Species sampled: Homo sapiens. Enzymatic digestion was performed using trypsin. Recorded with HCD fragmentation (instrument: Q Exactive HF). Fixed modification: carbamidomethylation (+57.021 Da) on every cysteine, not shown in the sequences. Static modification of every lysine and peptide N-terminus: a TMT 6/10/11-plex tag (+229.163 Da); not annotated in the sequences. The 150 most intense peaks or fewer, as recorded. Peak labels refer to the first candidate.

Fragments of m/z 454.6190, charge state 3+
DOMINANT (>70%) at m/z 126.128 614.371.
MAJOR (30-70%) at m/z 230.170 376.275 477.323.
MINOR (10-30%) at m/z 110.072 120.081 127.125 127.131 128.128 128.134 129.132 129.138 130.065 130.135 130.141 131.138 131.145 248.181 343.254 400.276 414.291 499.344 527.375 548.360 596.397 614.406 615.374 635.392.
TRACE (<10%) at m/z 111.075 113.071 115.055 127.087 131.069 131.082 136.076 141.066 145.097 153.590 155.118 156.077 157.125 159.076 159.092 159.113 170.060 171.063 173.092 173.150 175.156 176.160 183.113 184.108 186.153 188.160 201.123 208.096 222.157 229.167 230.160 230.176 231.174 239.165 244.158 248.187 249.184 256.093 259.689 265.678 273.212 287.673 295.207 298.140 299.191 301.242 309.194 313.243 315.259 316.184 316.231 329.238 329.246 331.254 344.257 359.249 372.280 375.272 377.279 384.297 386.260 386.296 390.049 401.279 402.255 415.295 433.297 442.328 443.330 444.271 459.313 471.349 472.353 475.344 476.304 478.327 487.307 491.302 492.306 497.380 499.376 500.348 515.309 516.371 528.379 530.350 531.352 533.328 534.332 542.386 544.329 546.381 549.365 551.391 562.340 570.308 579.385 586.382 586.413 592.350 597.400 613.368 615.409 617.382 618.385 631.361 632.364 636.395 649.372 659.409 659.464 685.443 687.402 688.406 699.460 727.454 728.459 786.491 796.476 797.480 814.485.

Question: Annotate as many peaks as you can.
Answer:
ion	m/z
y1+	376.275
y2+	477.323
y2++	239.165
y3+	548.360
y4+	635.392
b1+	343.254
b2+	400.276
b3+	499.344
b4+	614.371
b5+	727.454
b6+	814.485
y1-NH3+	359.249
y2-H2O+	459.313
y2-H2O++	230.160
y3-H2O+	530.350
y3-H2O++	265.678
y4-H2O+	617.382
y4-H2O++	309.194
b6-H2O+	796.476
a1+	315.259
a2+	372.280
a3+	471.349
a5+	699.460
a6+	786.491
int(SA-CO)	131.082
int(SA-H2O)	141.066
int(AT-CO)	145.097
int(SA)	159.076
int(AT)	173.092
int(IS-H2O)	183.113
int(IS)	201.123
whole tag	230.170
reporter	126.128
reporter	127.125
reporter	127.131
reporter	128.128
reporter	128.134
reporter	129.132
reporter	129.138
reporter	130.135
reporter	130.141
reporter	131.138
reporter	131.145
whole tag 13C	231.174
b1+ 13C	344.257
y1+ 13C	377.279
b2+ 13C	401.279
a3+ 13C	472.353
y2+ 13C	478.327
b3+ 13C	500.348
y3-H2O+ 13C	531.352
y3+ 13C	549.365
b4+ 13C	615.374
y4-H2O+ 13C	618.385
y4+ 13C	636.395
b5+ 13C	728.459
b6-H2O+ 13C	797.480

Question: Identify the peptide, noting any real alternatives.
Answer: {"LGVDISATK": 0.99}

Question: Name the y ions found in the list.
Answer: y1, y2, y3 and y4.

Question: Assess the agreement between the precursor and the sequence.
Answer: By calculation the m/z is 454.6183, which means an error of +1.5 ppm.